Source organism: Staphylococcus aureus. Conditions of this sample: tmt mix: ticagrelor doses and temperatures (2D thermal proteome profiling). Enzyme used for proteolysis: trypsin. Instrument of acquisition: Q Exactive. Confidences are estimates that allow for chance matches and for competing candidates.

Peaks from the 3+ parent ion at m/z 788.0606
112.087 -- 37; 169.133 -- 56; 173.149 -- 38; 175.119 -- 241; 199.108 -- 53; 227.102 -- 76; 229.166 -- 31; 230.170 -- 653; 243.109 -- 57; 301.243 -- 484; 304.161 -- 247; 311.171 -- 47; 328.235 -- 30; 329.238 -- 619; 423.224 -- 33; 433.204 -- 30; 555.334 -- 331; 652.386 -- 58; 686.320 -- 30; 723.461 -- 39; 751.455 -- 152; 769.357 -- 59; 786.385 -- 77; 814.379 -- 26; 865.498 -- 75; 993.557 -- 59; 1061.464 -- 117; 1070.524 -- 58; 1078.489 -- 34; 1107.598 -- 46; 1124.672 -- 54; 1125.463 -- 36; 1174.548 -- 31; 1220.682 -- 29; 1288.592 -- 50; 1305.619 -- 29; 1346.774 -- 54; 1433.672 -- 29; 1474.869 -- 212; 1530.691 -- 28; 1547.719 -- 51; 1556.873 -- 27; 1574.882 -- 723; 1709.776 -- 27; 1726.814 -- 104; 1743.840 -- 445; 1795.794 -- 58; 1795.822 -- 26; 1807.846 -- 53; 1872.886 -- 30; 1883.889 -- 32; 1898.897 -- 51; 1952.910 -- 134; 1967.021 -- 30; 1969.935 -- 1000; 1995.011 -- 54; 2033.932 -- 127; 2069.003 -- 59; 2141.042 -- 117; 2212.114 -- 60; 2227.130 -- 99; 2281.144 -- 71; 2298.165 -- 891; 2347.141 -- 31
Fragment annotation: 175.119 is y1, 304.161 is y2, 433.204 is y3, 1807.846 is y14, 2033.932 is y16, 329.238 is b1, 555.334 is b3, 652.386 is b4, 751.455 is b5, 865.498 is b6, 993.557 is b7, 1107.598 is b8, 1220.682 is b9, 686.320 is y5-NH3, 786.385 is y6-CH4SO, 1078.489 is y8-CH4SO, 1125.463 is y8-NH3, 1305.619 is y10-CH4SO, 1433.672 is y11-CH4SO, 1547.719 is y12-CH4SO, 1743.840 is y14-CH4SO, 1872.886 is y15-CH4SO, 1969.935 is y16-CH4SO, 1995.011 is b15-CH4SO, 301.243 is a1, 723.461 is a5, 311.171 is int PVN, 423.224 is int PEPV, 112.087 is imm(R-NH3), 230.170 is cleaved tag
Sequences that fit:
  [TMT6plex]-VPEPVNQNIYEM[Oxidation]NREER: 99%
Mods: a TMT 6/10/11-plex tag on the N-terminus and oxidation on M12 | Monoisotopic mass: 2361.1586 Da | Precursor mass error: +0.6 ppm | Intensity explained: 59% | Backbone bonds with an ion: 11 of 16 | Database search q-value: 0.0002 | Neutral mass: 2361.160 Da